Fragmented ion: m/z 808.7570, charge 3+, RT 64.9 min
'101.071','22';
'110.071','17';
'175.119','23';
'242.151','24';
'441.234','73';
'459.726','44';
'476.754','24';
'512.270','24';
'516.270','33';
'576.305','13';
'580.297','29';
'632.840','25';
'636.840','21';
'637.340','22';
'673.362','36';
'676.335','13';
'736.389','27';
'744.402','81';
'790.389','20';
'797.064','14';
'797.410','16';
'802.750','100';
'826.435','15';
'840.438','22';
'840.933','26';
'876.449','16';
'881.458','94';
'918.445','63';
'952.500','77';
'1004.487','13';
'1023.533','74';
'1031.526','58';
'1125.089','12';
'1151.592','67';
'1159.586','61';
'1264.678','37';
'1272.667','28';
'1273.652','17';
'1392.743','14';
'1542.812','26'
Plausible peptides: {"RLNEYNQLQLQAAHAQEQIR isolated at M+1": 0.90}
Formula: C103H167N35O33
Intensity explained: 94%
Order not fixed by the main ion series: R1-Y5, Q16-I19
Peaks accounted for: [(101.071, "Q immonium"), (110.071, "H immonium"), (175.119, "y1"), (242.151, "internal-QL"), (441.234, "y7²⁺"), (459.726, "b7²⁺"), (476.754, "y8²⁺"), (512.270, "y9²⁺"), (516.270, "b8²⁺"), (576.305, "y10²⁺"), (580.297, "b9²⁺"), (632.840, "y11²⁺"), (636.840, "b10²⁺"), (637.340, "b10²⁺ isotope"), (673.362, "y5"), (676.335, "b5"), (736.389, "b12²⁺"), (744.402, "y6"), (790.389, "b6"), (802.750, "p-NH3³⁺"), (840.438, "b14²⁺"), (840.933, "b14²⁺ isotope"), (881.458, "y7"), (918.445, "b7"), (952.500, "y8"), (1023.533, "y9"), (1031.526, "b8"), (1125.089, "b19²⁺"), (1151.592, "y10"), (1159.586, "b9"), (1264.678, "y11"), (1272.667, "b10"), (1392.743, "y12"), (1542.812, "b13")]

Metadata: The sample under study is from Homo sapiens. Fragmentation mode: HCD.